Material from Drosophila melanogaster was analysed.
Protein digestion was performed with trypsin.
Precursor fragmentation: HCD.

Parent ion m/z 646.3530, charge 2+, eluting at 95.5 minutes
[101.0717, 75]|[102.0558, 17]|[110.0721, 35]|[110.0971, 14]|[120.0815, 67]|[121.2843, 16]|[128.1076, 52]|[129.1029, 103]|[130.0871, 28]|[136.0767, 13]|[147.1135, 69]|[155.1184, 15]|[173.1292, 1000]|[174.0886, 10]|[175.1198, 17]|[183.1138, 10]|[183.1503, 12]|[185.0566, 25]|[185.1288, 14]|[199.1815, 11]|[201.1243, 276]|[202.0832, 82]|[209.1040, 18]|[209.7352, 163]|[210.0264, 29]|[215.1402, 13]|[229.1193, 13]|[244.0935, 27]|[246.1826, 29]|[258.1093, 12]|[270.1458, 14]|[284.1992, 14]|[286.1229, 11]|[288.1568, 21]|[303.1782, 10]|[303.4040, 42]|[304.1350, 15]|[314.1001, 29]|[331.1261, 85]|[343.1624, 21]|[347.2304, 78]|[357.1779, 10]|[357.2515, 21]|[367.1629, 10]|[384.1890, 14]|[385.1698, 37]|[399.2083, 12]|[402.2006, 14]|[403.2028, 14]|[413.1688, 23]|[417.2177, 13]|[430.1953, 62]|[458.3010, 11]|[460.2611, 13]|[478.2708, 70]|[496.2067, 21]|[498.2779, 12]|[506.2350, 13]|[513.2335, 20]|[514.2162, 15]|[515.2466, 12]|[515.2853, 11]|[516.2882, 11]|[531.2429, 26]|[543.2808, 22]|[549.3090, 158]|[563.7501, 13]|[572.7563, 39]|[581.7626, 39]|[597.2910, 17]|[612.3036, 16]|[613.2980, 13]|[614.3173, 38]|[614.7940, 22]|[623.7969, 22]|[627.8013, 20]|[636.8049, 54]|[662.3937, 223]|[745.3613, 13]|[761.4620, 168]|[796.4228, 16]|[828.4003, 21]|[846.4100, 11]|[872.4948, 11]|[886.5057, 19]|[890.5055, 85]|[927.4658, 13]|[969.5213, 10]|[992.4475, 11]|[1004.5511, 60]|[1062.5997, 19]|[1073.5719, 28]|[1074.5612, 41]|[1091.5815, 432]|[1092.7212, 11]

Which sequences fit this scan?
* TVSNEVIAMTVK (confidence 99%)

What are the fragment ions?
mz,ion
102.0558,imm(E)
129.1029,y1-H2O
130.0871,y1-NH3
147.1135,y1
173.1292,a2
174.0886,int. SN-CO
183.1138,b2-H2O
185.1288,int. IA
201.1243,b2
202.0832,int. SN
229.1193,int. EV
244.0935,int. NE
246.1826,y2
270.1458,b3-H2O
284.1992,int. VIA
286.1229,int. AMT-H2O
288.1568,b3
304.1350,int. AMT
331.1261,int. SNE
343.1624,int. NEV
347.2304,y3
384.1890,b4-H2O
385.1698,b4-NH3
402.2006,b4
403.2028,int. AMTV
417.2177,int. IAMT
430.1953,int. VSNE
460.2611,y4-H2O
478.2708,y4
513.2335,b5-H2O
514.2162,b5-NH3
531.2429,b5
549.3090,y5
612.3036,b6-H2O
662.3937,y6
761.4620,y7
796.4228,b8-H2O
872.4948,y8-H2O
890.5055,y8
927.4658,b9-H2O
1004.5511,y9
1073.5719,y10-H2O
1074.5612,y10-NH3
1091.5815,y10

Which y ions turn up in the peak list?
y1, y2, y3, y4, y5, y6, y7, y8, y9 and y10.

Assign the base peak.
m/z: 173.1292 | Ion: a2 | Description: the first 2 residues (TV), charge 1+, minus CO

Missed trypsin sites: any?
None present.